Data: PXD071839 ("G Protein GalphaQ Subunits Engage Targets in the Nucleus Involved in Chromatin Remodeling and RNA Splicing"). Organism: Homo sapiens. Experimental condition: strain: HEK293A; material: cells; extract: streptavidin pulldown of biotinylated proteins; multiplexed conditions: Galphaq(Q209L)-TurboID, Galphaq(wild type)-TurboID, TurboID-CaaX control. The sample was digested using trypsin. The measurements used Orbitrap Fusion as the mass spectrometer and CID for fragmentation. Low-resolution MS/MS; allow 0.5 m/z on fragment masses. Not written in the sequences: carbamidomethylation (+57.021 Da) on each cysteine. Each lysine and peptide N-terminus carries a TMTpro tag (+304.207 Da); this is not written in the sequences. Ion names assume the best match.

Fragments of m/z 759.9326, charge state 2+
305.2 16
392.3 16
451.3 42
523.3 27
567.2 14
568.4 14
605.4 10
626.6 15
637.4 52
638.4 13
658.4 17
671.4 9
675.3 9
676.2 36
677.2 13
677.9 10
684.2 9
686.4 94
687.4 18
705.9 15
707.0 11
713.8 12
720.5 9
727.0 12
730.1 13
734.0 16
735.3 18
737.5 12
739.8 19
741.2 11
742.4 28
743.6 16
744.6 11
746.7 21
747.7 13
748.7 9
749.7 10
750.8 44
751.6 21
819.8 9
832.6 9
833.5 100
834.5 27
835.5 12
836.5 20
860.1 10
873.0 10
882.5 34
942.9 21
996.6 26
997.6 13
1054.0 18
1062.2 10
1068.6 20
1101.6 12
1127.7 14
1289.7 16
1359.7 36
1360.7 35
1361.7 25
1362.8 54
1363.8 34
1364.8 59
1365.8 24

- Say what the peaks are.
  451.3: y1; 637.4: y2; 833.5: y4; 996.6: y5; 1127.7: y6; 392.3: b1; 523.3: b2; 686.4: b3; 882.5: b5; 1068.6: b6; 658.4: a3; 750.8: parent-H2O^2+; 638.4: y2 isotope; 687.4: b3 isotope; 834.5: y4 isotope; 997.6: y5 isotope

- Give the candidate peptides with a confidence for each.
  {"SMYPVWK": "strong, 95%"}

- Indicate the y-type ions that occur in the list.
  y1, y2, y4, y5 and y6.

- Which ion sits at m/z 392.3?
  Peak at m/z 392.3, assigned b1: the first residue (S), charge 1+.